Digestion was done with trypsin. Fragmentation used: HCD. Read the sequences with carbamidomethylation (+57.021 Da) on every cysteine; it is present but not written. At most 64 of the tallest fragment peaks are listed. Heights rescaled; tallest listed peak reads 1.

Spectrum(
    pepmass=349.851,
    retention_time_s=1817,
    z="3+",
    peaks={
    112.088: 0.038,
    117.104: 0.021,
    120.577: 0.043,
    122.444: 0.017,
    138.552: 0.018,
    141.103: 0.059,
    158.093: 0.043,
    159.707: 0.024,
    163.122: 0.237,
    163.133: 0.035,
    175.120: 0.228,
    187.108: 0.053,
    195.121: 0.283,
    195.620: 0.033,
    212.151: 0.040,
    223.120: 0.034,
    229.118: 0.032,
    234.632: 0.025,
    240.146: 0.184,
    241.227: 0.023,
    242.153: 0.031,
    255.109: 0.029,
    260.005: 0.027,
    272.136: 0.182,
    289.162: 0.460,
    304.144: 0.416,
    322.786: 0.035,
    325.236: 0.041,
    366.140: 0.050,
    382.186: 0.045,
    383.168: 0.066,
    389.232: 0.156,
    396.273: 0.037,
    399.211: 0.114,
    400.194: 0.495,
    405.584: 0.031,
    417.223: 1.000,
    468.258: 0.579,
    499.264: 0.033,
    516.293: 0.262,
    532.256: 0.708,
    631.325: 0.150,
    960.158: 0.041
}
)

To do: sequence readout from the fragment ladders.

Precursor neutral mass is 1046.531 Da (m/z 349.851, charge state 3+).

In the y series, reading runs from the C-terminus and begins at water plus a proton (19.018):
y1 175.120: +156.102 = R
y2 289.162: +114.042 = N
y4 516.293: +227.131 = maybe A + R, or L/I + N, or Q + V; order not shown
From: last y ion; to: whole peptide (MH+); difference: 531.25 = residues left unassigned

b ions in order from the N-terminus, measured from a proton (1.007):
b2 304.144: +303.137 = maybe M(+15.99) + R; order not shown
b3 417.223: +113.079 = L/I
b4 532.256: +115.033 = D
b5 631.325: +99.069 = V
Gap from the last b ion to MH+ - H2O: 398.20 = residues left unassigned

From b 631.325, y 289.162 and the neutral mass: 128.06 = Q

Sequence with mass gaps: {303.137}LDVQNR. Read L as L or I.

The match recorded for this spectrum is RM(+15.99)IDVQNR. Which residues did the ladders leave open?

303.137 = RM(+15.99) (calculated 303.137)
Peptide mass: 1046.529 Da (calculated).

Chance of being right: 0.99
Peak labels: 112.09 = imm. R-NH3 | 158.09 = y1-NH3 | 175.12 = y1 | 229.12 = int ID | 240.15 = b2-CH4SO | 272.14 = y2-NH3 | 289.16 = y2 | 304.14 = b2 | 389.23 = a3 | 399.21 = b3-H2O | 400.19 = b3-NH3 | 417.22 = b3 | 468.26 = b4-CH4SO | 499.26 = y4-NH3 | 516.29 = y4 | 532.26 = b4 | 631.33 = b5